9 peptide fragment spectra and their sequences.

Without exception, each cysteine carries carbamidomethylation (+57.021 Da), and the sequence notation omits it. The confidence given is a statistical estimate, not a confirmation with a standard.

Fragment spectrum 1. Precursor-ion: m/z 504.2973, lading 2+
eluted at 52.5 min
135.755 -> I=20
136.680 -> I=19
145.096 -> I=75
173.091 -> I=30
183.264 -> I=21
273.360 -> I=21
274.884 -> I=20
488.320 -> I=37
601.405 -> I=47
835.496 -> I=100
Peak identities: 488.320 [y4] | 601.405 [y5] | 835.496 [y7] | 173.091 [b2] | 145.096 [a2]
Peptide candidates:
  TASFISLLR | 0.90
Source protein: CID domain-containing protein (rif-1.1, Q9XVR0)
Species: Caenorhabditis elegans
Measured neutral mass: 1006.580 Da

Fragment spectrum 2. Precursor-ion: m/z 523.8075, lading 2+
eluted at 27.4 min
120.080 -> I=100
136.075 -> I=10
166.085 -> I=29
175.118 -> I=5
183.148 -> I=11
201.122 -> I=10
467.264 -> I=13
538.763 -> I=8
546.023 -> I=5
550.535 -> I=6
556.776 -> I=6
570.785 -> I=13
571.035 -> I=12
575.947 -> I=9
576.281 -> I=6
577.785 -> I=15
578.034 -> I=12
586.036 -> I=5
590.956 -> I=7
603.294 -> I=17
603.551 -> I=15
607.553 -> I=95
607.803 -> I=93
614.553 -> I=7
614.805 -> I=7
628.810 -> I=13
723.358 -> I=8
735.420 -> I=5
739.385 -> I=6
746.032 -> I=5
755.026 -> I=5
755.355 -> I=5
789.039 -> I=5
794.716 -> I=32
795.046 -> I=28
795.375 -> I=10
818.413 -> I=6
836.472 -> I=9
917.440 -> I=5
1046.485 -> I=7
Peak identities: 735.420 [y7] | 836.472 [y8] | 467.264 [y9²⁺] | 183.148 [a2]
Peptide candidates:
  LPTTSITVSK | 0.90
Source protein: Fibronectin type-III domain-containing protein (let-805, Q9UB28)
Species: Caenorhabditis elegans
Measured neutral mass: 1045.600 Da

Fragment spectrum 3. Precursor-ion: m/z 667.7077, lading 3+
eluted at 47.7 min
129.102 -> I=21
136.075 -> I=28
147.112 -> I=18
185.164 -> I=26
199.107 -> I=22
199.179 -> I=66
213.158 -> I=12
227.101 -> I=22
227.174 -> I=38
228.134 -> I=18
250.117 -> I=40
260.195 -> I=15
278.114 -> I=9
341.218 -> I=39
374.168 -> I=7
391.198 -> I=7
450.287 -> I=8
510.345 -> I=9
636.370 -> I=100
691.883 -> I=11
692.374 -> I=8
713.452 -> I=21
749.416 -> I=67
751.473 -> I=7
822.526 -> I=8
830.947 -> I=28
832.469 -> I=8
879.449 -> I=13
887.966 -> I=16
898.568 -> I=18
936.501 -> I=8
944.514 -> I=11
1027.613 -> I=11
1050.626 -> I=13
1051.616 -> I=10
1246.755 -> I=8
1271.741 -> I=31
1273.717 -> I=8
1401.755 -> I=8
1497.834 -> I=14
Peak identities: 147.112 [y1] | 260.195 [y2] | 713.452 [y7] | 898.568 [y9] | 1027.613 [y10] | 1271.741 [y12] | 636.370 [y12²⁺] | 1497.834 [y14] | 749.416 [y14²⁺] | 830.947 [y15²⁺] | 887.966 [y16²⁺] | 944.514 [y17²⁺] | 227.174 [b2] | 341.218 [b3] | 129.102 [y1-H2O] | 691.883 [y13-H2O²⁺] | 692.374 [y13-NH3²⁺] | 879.449 [y16-NH3²⁺] | 199.179 [a2] | 199.107 [int(PT)] | 227.101 [int(PE)] | 228.134 [int(LN)] | 250.117 [int(NY-CO)] | 278.114 [int(NY)] | 374.168 [int(EPF)] | 391.198 [int(LNY)] | 136.075 [immonium Y]
Peptide candidates:
  ILNYPEPFEGKPTIAALK | 0.99
Source protein: Cap-specific mRNA (nucleoside-2'-O-)-methyltransferase 1 (cmtr-1, Q9NAA5)
Species: Caenorhabditis elegans
Measured neutral mass: 2000.101 Da

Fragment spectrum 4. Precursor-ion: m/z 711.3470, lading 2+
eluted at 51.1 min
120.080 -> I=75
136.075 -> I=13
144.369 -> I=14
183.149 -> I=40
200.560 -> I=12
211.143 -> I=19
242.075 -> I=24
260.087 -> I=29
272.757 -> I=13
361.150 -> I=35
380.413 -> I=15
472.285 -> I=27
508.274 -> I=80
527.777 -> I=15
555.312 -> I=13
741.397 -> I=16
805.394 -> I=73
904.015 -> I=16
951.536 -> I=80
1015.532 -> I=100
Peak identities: 472.285 [y4] | 805.394 [y6] | 1015.532 [y8] | 508.274 [y8²⁺] | 260.087 [b3] | 741.397 [y6-CH4SO] | 951.536 [y8-CH4SO] | 242.075 [b3-H2O] | 183.149 [int(PI-CO)] | 211.143 [int(PI)] | 120.080 [immonium F]
Peptide candidates:
  GDSFPIWM[+15.9949]PISR | 0.90
Source protein: Nuclear pore complex protein 15 (npp-15, P34343)
Species: Caenorhabditis elegans
Measured neutral mass: 1420.679 Da

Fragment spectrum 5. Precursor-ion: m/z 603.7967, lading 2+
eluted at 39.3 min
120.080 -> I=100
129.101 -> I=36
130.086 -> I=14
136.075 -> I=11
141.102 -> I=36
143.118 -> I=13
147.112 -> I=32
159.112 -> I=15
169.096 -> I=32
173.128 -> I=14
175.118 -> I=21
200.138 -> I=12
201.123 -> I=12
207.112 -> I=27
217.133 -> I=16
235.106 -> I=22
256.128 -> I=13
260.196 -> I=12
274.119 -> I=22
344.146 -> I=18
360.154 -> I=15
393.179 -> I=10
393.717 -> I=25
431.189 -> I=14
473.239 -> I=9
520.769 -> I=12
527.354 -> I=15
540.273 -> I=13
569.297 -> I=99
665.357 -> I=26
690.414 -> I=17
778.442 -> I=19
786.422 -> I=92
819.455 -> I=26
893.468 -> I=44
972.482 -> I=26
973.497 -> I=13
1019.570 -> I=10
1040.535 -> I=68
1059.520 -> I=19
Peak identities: 175.118 [y1] | 786.422 [y6] | 393.717 [y6²⁺] | 972.482 [y8] | 1059.520 [y9] | 235.106 [b2] | 274.119 [b3-H2O] | 207.112 [a2] | 120.080 [immonium F]
Peptide candidates:
  FSGEPWNTIR | 0.90
Source protein: L-aminoadipate-semialdehyde dehydrogenase-phosphopantetheinyl transferase (CELE_T04G9.4, Q22171)
Species: Caenorhabditis elegans
Measured neutral mass: 1205.579 Da

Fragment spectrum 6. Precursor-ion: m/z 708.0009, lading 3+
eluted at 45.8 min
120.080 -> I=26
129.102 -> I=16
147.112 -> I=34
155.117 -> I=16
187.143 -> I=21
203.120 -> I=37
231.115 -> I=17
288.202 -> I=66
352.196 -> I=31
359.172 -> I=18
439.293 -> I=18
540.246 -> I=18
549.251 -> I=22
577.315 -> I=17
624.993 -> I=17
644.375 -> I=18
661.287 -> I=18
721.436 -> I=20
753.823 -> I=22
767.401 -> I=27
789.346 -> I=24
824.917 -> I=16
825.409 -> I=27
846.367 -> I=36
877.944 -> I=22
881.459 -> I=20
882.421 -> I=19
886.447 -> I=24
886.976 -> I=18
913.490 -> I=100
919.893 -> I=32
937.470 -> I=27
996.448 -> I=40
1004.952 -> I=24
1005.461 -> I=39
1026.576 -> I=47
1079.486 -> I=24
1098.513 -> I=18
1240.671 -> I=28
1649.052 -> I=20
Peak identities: 288.202 [y2] | 1005.461 [y8] | 753.823 [y13²⁺] | 789.346 [y14²⁺] | 846.367 [y15²⁺] | 919.893 [y16²⁺] | 1004.952 [y18²⁺] | 996.448 [y18-NH3²⁺] | 120.080 [immonium F]
Peptide candidates:
  IGLFNAADEADADREMDIR | 0.90
Source protein: Serrate RNA effector molecule homolog (srrt-1, Q966L5)
Species: Caenorhabditis elegans
Measured neutral mass: 2120.981 Da

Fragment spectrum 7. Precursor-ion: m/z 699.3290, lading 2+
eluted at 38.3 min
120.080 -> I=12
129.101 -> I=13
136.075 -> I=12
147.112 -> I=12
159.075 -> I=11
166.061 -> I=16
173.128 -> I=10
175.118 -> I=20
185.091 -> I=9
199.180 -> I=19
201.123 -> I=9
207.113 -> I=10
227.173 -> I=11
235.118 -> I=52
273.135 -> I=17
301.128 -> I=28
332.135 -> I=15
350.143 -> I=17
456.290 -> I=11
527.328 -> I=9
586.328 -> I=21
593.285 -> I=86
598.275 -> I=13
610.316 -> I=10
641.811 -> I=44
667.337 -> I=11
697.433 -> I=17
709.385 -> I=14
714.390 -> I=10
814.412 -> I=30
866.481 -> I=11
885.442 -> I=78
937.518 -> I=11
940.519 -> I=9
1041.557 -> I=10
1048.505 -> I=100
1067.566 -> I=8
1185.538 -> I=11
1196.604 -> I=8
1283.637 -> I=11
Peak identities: 175.118 [y1] | 667.337 [y5] | 814.412 [y6] | 885.442 [y7] | 1048.505 [y8] | 593.285 [y9²⁺] | 641.811 [y10²⁺] | 350.143 [b3] | 332.135 [b3-H2O] | 185.091 [a2] | 173.128 [int(LS-CO)] | 201.123 [int(LS)] | 235.118 [int(PH)] | 273.135 [int(HY-CO)] | 301.128 [int(HY)] | 120.080 [immonium F] | 136.075 [immonium Y]
Peptide candidates:
  DPHYAFLSYER | 0.99
Source protein: Probable clathrin heavy chain 1 (chc-1, P34574)
Species: Caenorhabditis elegans
Measured neutral mass: 1396.643 Da

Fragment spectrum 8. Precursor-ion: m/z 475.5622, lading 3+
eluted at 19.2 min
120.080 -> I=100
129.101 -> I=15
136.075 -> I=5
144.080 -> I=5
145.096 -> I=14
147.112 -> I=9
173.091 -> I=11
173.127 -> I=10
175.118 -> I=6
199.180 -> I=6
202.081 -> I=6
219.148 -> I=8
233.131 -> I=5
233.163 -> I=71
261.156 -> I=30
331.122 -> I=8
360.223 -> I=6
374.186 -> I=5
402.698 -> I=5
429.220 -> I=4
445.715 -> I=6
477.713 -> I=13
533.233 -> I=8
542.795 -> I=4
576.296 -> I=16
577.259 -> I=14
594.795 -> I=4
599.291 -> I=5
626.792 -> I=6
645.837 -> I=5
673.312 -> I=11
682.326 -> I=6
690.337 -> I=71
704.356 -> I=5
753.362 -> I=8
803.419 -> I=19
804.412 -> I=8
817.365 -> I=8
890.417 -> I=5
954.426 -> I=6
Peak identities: 175.118 [y1] | 599.291 [y4] | 817.365 [y6] | 954.426 [y7] | 477.713 [y7²⁺] | 577.259 [y9²⁺] | 626.792 [y10²⁺] | 173.091 [b2] | 682.326 [y5-CH4SO] | 753.362 [y6-CH4SO] | 890.417 [y7-CH4SO] | 445.715 [y7-CH4SO²⁺] | 533.233 [y8-NH3²⁺] | 594.795 [y10-CH4SO²⁺] | 145.096 [a2] | 120.080 [immonium F] | 136.075 [immonium Y]
Peptide candidates:
  ATVAQHAM[+15.9949]YFNR | 0.99
Source protein: Arf-GAP with ANK repeat and PH domain-containing protein cnt-1 (cnt-1, Q9XXH8)
Species: Caenorhabditis elegans
Measured neutral mass: 1423.665 Da

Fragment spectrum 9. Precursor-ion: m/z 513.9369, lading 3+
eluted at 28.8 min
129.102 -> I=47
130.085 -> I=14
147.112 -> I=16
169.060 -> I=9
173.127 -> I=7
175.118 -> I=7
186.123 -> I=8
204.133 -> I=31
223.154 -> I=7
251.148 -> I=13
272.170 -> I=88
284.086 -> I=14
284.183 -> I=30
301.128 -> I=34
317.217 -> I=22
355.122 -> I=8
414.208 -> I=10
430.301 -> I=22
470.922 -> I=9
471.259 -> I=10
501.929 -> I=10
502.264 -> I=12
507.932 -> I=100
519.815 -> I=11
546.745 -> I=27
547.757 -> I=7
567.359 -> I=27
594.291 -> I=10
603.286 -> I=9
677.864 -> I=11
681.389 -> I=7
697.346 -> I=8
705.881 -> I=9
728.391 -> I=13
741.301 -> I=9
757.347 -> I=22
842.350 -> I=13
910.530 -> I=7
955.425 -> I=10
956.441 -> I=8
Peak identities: 147.112 [y1] | 204.133 [y2] | 317.217 [y3] | 430.301 [y4] | 567.359 [y5] | 284.183 [y5²⁺] | 910.530 [y8] | 519.815 [y9²⁺] | 705.881 [y13²⁺] | 470.922 [y13³⁺] | 697.346 [b13²⁺] | 129.102 [y1-H2O] | 130.085 [y1-NH3] | 186.123 [y2-H2O] | 169.060 [b2-H2O] | 284.086 [b3-H2O] | 355.122 [b4-H2O] | 741.301 [b7-H2O] | 842.350 [b8-H2O] | 955.425 [b9-H2O] | 546.745 [b10-H2O²⁺] | 603.286 [b11-H2O²⁺] | 507.932 [parent-H2O³⁺] | 223.154 [int(IH-CO)] | 251.148 [int(IH)] | 471.259 [y13³⁺ M+1]
Peptide candidates:
  EGDAEKETIHLLGK | 0.99
Source protein: K Homology domain-containing protein (vgln-1, Q17832)
Species: Caenorhabditis elegans
Measured neutral mass: 1538.789 Da

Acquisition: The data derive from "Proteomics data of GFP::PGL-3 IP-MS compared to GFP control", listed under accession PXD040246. Species of origin: Caenorhabditis elegans. Embryo extracts incubated with GFP-Trap beads, washed, boiled in SDS buffer, SDS-PAGE and in-gel digestion; nanoLC (C18, 73-min gradient) on Orbitrap Exploris 480 with FAIMS Pro (CV -45/-65), DDA, label-free quantification. The sample: material: embryos; treatment: heat stress (26 °C); extract: GFP-Trap immunoprecipitation. The protease here was trypsin. Mass spectrometer Orbitrap Exploris 480, fragmentation HCD.